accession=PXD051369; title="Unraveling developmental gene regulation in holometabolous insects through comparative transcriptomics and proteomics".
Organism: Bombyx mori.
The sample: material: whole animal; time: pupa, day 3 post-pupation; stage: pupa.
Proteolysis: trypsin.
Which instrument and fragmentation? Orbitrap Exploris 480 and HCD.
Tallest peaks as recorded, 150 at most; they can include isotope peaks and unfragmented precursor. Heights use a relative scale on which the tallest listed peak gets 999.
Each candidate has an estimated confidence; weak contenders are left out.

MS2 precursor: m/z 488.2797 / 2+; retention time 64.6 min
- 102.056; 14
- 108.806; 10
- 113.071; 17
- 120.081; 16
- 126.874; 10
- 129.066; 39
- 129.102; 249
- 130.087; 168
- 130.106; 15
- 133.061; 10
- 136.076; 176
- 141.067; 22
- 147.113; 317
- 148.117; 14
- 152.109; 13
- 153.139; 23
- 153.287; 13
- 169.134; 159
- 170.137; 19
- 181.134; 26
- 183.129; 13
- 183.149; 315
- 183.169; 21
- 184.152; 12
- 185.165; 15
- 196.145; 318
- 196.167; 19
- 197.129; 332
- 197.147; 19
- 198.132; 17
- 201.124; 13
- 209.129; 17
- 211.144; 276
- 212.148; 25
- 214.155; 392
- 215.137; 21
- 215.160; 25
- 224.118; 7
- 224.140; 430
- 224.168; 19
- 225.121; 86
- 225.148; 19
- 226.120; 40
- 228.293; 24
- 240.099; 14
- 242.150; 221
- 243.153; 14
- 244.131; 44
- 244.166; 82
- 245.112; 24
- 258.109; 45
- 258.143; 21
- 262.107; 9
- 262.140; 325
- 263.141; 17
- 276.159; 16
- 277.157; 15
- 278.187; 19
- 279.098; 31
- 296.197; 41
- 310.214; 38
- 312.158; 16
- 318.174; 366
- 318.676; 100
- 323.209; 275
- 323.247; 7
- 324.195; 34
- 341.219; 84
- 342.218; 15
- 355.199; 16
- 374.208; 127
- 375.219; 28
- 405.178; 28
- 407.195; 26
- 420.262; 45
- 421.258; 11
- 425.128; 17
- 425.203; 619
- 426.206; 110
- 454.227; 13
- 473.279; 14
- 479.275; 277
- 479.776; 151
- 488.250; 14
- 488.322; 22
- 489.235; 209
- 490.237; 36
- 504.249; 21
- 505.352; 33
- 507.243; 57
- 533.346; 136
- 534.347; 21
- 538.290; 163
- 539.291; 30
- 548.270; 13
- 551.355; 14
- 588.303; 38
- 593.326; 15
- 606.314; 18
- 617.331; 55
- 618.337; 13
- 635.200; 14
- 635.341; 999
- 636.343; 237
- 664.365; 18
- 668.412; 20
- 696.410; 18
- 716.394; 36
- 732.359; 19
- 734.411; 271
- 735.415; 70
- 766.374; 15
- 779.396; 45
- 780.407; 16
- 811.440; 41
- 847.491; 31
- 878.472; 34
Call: QLVPIYDK
Reliability: 99%
Could also be: none found
Mods: none | Elemental formula: C46H74N10O13 | Theoretical neutral mass: 974.5437 Da | Intensity explained: 84% | Cleavages seen: 7 of 7
What each peak is: 147.11 (y1); 262.14 (y2); 425.20 (y3); 538.29 (y4); 635.34 (y5); 318.17 (y5++); 734.41 (y6); 847.49 (y7); 242.15 (b2); 341.22 (b3); 551.36 (b5); 129.10 (y1-H2O); 130.09 (y1-NH3); 244.13 (y2-H2O); 245.11 (y2-NH3); 407.20 (y3-H2O); 617.33 (y5-H2O); 716.39 (y6-H2O); 224.14 (b2-H2O); 225.12 (b2-NH3); 323.21 (b3-H2O); 324.20 (b3-NH3); 420.26 (b4-H2O); 533.35 (b5-H2O); 696.41 (b6-H2O); 811.44 (b7-H2O); 214.16 (a2); 479.28 (precursor-H2O++); 169.13 (internal VP-CO); 183.15 (internal PI-CO); 197.13 (internal VP); 211.14 (internal PI); 277.16 (internal IY); 279.10 (internal YD); 310.21 (internal LVP); 374.21 (internal PIY); 473.28 (internal VPIY); 489.24 (internal PIYD); 136.08 (imm Y); 130.11 (y1-H2O isotope); 148.12 (y1 isotope); 170.14 (internal VP-CO isotope); 184.15 (internal PI-CO isotope); 198.13 (internal VP isotope); 212.15 (internal PI isotope); 215.16 (a2 isotope); 243.15 (b2 isotope); 263.14 (y2 isotope); 318.68 (y5++ isotope); 426.21 (y3 isotope); 479.78 (precursor-H2O++ isotope); 490.24 (internal PIYD isotope); 534.35 (b5-H2O isotope); 539.29 (y4 isotope); 618.34 (y5-H2O isotope); 636.34 (y5 isotope); 735.42 (y6 isotope)